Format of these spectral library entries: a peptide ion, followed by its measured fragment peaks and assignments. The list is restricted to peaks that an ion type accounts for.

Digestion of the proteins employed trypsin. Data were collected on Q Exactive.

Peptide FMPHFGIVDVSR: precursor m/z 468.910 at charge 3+
104.054 6 immonium M
110.072 57 immonium H
112.087 4 immonium R-NH3
120.081 100 immonium F
143.118 4 int. GI-CO
169.098 2 int. VS-H2O
171.113 3 int. GI
175.120 25 y1
187.108 8 int. VS
205.098 9 int. FG
207.125 15 int. PH-CO
215.102 4 int. VD
235.120 77 int. PH
245.125 14 y2-NH3
251.122 33 a2
257.140 12 int. HF-CO
262.152 9 y2
279.117 3 b2
285.135 15 int. HF
318.183 1 int. FGI
342.156 1 int. HFG
343.208 2 y3-H2O
344.193 2 y3-NH3
361.221 43 y3
382.189 6 int. PHF
385.208 3 int. GIVD
439.209 6 int. PHFG
455.243 1 int. HFGI
459.222 2 y4-NH3
476.249 30 y4
552.295 4 int. PHFGI
575.317 16 y5
688.401 3 y6
717.321 2 b6
745.422 39 y7
892.490 66 y8
1029.547 14 y9
Confidence: near certain, 99%

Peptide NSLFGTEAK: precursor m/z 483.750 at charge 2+
102.056 20 immonium E
120.081 100 immonium F
129.103 75 y1-H2O
130.087 23 y1-NH3
141.066 9 int. GT-H2O
147.113 41 y1
159.077 14 int. GT
174.088 63 a2
200.140 12 y2-H2O
201.124 12 y2-NH3
202.083 40 b2
205.097 10 int. FG
218.151 65 y2
231.098 8 int. TE
297.156 18 b3-H2O
298.138 12 b3-NH3
306.146 14 int. FGT
315.167 20 b3
329.183 28 y3-H2O
347.192 18 y3
359.159 12 int. GTEA
435.187 9 int. FGTE
448.242 18 y4
487.254 12 y5-H2O
505.264 70 y5
634.315 10 y6-H2O
652.334 85 y6
765.411 30 y7
Confidence: near certain, 99%

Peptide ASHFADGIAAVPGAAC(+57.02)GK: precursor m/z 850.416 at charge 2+
110.071 32 immonium H
129.103 10 y1-H2O
147.113 6 y1
204.134 6 y2
278.125 15 b3-H2O
296.134 45 b3
297.154 8 int. PGAA
364.164 26 y3
435.204 7 y4
443.205 11 b4
660.313 100 y7
686.285 10 b7
941.443 10 b10
Confidence: near certain, 99%